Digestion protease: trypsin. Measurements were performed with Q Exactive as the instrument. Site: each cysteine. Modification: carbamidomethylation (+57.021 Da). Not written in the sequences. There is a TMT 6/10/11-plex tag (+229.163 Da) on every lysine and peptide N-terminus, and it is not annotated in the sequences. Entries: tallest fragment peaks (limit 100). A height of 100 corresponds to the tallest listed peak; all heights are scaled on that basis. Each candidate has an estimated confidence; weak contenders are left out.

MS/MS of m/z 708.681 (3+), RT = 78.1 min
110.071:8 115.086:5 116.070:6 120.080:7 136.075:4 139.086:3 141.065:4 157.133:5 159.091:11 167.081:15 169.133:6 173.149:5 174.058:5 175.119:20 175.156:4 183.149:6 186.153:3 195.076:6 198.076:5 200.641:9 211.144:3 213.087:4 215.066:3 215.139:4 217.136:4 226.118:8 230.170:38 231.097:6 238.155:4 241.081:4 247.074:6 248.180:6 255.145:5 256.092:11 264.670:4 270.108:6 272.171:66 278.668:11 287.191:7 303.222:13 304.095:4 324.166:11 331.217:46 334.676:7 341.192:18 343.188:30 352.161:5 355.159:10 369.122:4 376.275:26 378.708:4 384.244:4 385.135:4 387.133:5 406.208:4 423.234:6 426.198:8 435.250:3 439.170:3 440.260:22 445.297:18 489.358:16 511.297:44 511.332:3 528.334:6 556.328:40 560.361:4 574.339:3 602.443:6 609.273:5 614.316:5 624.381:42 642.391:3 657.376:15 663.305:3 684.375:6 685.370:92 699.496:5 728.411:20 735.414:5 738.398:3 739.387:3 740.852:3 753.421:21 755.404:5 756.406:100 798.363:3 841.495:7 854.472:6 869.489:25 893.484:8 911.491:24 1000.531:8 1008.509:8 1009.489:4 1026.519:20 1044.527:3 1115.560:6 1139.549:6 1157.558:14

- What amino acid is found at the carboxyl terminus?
  Residue: arginine (R).

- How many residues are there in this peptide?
  Length: 17 residues.

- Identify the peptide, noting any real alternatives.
  TPQEAIMDGTEIAVS(+79.97)PR, 99%

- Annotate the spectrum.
  b5: 756.406
b4: 685.370
y2: 272.171
b1: 331.217
y5-H3PO4: 511.297
y6-H3PO4: 624.381
b3: 556.328
intact tag: 230.170
b6: 869.489
y9-H3PO4: 911.491
y4-H3PO4: 440.260
y7-H3PO4: 753.421
y10-H3PO4: 1026.519
y1: 175.119
a5: 728.411
y3-H3PO4: 341.192
a4: 657.376
y11-H3PO4: 1157.558
a1: 303.222
internal PQE: 355.159
internal PQ: 226.118
internal PQEA: 426.198
b7: 1000.531
a6: 841.495
internal MD: 247.074
a3: 528.334
b8: 1115.560
y8-H3PO4: 854.472
internal TE: 231.097
y5: 609.273
y2-NH3: 255.145
internal MDG: 304.095
internal TE-H2O: 213.087
b5-H2O: 738.398
y3: 439.170
b5-NH3: 739.387